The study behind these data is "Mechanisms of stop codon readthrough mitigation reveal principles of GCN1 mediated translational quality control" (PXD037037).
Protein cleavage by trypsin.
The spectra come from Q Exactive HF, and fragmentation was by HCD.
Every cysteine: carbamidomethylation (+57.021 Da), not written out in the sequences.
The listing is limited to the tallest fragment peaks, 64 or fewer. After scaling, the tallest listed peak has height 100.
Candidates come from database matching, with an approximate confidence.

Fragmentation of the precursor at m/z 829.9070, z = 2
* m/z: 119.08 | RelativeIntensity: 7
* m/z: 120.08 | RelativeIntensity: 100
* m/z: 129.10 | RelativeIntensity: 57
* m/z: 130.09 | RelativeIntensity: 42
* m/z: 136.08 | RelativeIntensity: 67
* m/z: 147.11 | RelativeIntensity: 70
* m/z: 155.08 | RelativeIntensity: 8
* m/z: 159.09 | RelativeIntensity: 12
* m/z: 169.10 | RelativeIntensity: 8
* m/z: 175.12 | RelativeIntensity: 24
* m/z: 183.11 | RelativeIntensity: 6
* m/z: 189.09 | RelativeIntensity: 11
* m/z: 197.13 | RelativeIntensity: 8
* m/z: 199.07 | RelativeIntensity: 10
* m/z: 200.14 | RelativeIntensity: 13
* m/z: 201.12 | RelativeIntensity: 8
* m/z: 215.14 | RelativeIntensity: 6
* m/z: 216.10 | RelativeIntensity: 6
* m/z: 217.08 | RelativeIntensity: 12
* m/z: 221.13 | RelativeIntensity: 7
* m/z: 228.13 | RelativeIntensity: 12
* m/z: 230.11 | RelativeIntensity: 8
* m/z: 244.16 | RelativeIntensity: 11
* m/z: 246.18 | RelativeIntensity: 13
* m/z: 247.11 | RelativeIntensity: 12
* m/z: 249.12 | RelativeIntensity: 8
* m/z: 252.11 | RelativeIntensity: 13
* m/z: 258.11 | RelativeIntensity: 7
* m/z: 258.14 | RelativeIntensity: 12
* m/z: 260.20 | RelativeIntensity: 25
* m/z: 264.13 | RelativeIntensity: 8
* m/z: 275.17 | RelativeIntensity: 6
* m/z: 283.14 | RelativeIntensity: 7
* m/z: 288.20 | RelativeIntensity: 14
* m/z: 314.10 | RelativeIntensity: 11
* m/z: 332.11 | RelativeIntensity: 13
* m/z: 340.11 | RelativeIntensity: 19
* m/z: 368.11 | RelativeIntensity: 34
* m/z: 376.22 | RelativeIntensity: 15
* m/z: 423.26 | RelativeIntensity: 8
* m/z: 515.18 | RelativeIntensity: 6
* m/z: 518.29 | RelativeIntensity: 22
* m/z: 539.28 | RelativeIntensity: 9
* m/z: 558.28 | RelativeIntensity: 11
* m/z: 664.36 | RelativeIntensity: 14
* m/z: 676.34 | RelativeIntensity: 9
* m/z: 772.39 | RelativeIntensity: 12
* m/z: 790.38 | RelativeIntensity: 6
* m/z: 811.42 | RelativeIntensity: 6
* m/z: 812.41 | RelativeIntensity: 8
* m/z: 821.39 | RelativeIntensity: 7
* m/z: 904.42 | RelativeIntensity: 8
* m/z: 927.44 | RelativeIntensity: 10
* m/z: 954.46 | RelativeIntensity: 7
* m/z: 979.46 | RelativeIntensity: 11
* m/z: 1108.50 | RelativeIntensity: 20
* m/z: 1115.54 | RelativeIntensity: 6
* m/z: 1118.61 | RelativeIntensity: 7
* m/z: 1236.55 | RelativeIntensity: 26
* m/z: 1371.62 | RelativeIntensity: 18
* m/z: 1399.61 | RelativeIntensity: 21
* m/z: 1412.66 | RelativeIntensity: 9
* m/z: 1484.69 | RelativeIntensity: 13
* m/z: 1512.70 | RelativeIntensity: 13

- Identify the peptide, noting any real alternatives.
  DTDYTQRVEQYLK (99%)

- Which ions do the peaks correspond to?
    129.10 y1-18
  130.09 y1-17
  136.08 imm. Y
  147.11 y1
  189.09 a2
  199.07 b2-18
  217.08 b2
  260.20 y2
  314.10 b3-18
  332.11 b3
  423.26 y3
  664.36 y10^2
  772.39 y12^2
  821.39 p-17^2
  979.46 b8
  1108.50 b9
  1236.55 b10
  1371.62 a11
  1399.61 b11
  1512.70 b12

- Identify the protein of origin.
  Cytoplasmic aconitate hydratase (aco-1, Q23500, Caenorhabditis elegans), residues 325 to 337.

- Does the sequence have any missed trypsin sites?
  Missed sites: 1, after R7.

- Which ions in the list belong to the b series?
  b2, b3, b8, b9, b10, b11 and b12.